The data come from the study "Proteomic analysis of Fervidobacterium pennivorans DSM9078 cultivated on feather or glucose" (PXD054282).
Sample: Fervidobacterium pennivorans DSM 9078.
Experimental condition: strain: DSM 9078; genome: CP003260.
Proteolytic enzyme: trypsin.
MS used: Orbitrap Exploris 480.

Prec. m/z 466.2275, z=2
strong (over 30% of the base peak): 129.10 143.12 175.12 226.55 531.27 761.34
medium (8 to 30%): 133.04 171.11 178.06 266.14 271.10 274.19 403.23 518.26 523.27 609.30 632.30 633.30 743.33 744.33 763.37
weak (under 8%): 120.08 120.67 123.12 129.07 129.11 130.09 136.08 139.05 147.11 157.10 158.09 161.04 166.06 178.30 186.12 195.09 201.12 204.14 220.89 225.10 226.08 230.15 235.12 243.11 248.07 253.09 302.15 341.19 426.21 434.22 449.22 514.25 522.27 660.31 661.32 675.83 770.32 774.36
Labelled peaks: 129.11: R immonium | 143.12: a2 | 158.09: y1-NH3 | 171.11: b2 | 175.12: y1 | 274.19: y2 | 403.23: y3 | 518.26: y4 | 632.30: y5 | 743.33: y6-H2O | 744.33: y6-NH3 | 761.34: y6
Possible sequences:
1. AVENDEVR (99%)
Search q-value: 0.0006 | Protein's organism: Fervidobacterium pennivorans | Peptide ends: one end was not made by the enzyme | Stretches of unproven order: A1-V2